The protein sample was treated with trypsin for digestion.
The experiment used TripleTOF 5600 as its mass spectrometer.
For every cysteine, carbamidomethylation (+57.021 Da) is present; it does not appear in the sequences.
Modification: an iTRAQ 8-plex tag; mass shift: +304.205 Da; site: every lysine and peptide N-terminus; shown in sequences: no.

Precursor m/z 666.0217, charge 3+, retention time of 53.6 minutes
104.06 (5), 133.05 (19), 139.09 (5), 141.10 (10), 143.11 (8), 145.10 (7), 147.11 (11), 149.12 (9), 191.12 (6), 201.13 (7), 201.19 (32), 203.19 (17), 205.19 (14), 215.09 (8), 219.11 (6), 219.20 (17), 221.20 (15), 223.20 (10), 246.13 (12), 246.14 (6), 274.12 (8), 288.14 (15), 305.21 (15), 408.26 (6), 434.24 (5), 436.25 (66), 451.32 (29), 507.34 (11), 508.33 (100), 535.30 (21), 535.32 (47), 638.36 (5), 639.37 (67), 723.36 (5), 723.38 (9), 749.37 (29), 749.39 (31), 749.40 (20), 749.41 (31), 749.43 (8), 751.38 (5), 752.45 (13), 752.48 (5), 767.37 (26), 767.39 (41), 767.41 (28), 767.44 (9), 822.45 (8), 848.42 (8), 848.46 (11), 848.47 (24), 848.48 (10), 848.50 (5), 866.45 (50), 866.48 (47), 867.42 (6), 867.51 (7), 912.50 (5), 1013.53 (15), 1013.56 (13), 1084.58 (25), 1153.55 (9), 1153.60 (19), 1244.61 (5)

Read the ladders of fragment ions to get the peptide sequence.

Precursor: m/z 666.0217; charge: 3+; neutral mass: 1995.043 Da.

y series, reading in from the C-terminus, initial value water plus a proton (19.018):
y1 451.32: +432.30 = K(+304.21)
y2 508.33: +57.01 = G
y3 639.37: +131.04 = M
y4 752.45: +113.08 = L/I
y5 912.50: +160.05 = C(+57.02)
Mass difference, last y ion to MH+: 1083.55 = a gap, left open

b ladder (N-terminus first), start = proton (1.007):
b1 436.25: +435.24 = M with the terminal +304.21
b2 535.32: +99.07 = V
b4 767.41: +232.09 = a gap that could be M + T
b5 866.48: +99.07 = V
b6 1013.56: +147.08 = F
b7 1084.58: +71.02 = A
b8 1244.61: +160.03 = C(+57.02)

Combined: MV<232.09>VFACLMGK. These steps give only the mass of each gap. Any L could be I.

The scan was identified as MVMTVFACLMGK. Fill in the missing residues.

Gap 232.09 -> MT (232.088)
Total: 1995.064 Da calculated, 1995.043 Da from the precursor.

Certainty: 99%
Identified fragments: 451.32 [y1 +K], 508.33 [y2 +G], 639.37 [y3 +M], 752.45 [y4 +L], 912.50 [y5 +C], 436.25 [b1 +M], 535.32 [b2 +V], 767.41 [b4 +MT], 866.48 [b5 +V], 1013.56 [b6 +F], 1084.58 [b7 +A], 1244.61 [b8 +C], 749.40 [b4-H2O], 848.47 [b5-H2O], 408.26 [a1], 507.34 [a2], 638.36 [a3], 219.11 [internal FA], 246.13 [internal CL-CO], 274.12 [internal CL]